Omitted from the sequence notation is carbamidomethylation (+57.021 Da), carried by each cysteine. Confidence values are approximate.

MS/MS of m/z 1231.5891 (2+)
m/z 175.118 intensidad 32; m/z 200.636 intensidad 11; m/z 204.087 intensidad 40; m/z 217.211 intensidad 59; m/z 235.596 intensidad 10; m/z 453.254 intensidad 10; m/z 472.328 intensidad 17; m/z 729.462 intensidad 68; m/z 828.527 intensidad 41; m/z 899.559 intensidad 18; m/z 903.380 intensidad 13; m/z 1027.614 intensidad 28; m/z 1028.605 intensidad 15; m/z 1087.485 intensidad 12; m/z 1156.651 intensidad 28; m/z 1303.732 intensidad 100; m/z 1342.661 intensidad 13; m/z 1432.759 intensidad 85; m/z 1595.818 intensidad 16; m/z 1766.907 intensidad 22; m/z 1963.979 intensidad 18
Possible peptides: {"YTSDDNGNYEFEQAVGTVLALR": "high, 90%"}
Modified residues: none | Molecular formula: C107H160N28O39 | Calculated monoisotopic mass: 2461.1397 Da | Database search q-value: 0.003 | Protein match: Alanine--tRNA ligase (aars1, Q1LVL3) | Residues: 514-535 | Species: Danio rerio | Observed mass: 2461.164 Da
Peak identities:
mz,ion
1303.732,y12
1432.759,y13
729.462,y7
828.527,y8
175.118,y1
1027.614,y10
1156.651,y11
1766.907,y16
899.559,y9
472.328,y4
1595.818,y14

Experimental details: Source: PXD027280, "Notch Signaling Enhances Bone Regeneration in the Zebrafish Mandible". The sample was taken from Danio rerio. Sample conditions: material: regenerating mandible tissue. Digestion of the proteins employed trypsin. Measured on Q Exactive HF. Processing: isotope clusters collapsed and converted to charge 1; other peaks left as measured.